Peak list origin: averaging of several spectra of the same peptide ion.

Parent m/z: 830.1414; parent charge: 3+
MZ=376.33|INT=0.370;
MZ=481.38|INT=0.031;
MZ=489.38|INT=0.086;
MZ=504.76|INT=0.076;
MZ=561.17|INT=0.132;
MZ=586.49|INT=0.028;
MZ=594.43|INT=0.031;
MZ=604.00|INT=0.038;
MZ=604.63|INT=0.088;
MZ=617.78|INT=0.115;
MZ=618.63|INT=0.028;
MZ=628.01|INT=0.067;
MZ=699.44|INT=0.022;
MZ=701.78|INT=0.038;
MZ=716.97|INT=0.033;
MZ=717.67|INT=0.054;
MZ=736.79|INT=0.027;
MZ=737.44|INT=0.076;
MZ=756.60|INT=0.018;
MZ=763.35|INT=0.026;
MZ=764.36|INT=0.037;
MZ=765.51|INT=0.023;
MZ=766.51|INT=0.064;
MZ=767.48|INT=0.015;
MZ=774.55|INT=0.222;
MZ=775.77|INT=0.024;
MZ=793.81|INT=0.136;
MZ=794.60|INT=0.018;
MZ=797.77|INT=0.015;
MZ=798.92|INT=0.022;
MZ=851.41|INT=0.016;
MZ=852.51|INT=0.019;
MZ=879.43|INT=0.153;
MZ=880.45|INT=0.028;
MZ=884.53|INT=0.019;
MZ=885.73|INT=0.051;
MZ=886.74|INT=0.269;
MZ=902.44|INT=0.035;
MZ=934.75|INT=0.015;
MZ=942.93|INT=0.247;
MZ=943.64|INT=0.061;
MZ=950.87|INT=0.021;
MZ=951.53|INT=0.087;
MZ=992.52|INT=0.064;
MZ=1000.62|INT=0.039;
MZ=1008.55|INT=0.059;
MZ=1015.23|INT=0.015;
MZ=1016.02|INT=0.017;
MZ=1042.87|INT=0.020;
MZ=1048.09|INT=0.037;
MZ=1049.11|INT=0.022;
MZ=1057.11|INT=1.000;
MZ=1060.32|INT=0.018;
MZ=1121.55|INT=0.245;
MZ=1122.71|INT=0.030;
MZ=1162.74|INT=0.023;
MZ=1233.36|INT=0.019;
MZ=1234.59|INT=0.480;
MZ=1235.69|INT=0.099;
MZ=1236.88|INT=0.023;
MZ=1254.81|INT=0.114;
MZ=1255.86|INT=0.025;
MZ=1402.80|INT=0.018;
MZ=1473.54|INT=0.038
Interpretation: [TMT6plex]-TSEM[Oxidation]SAVGLLPAALQGIDIK[TMT6plex] (secure, 99%)
Elemental formula: C104[13C]8H192N24[15N]2O34S
Calculated monoisotopic mass: 2487.4024 Da
Bond coverage: 12 of 19
Residues the ladder does not order: T1-V7, P11-A12
Annotated peaks:
376.33 y1
489.38 y2
586.49 y3-H2O
604.63 y3
617.78 b10++
628.01 y10++
699.44 y4-H2O
737.44 b13++
763.35 b5-H2O
774.55 y5
793.81 b14++
886.74 b16++
942.93 b17++
951.53 b7
1000.62 b18++
1008.55 b8
1048.09 b19-H2O++
1057.11 b19++
1121.55 b9
1122.71 b9 M+1
1234.59 b10
1235.69 b10 M+1
1254.81 y10
1255.86 y10 M+1
1402.80 b12

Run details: Sample from Zea mays. Dissociation method: CID. Fragment tolerance: 0.5 m/z.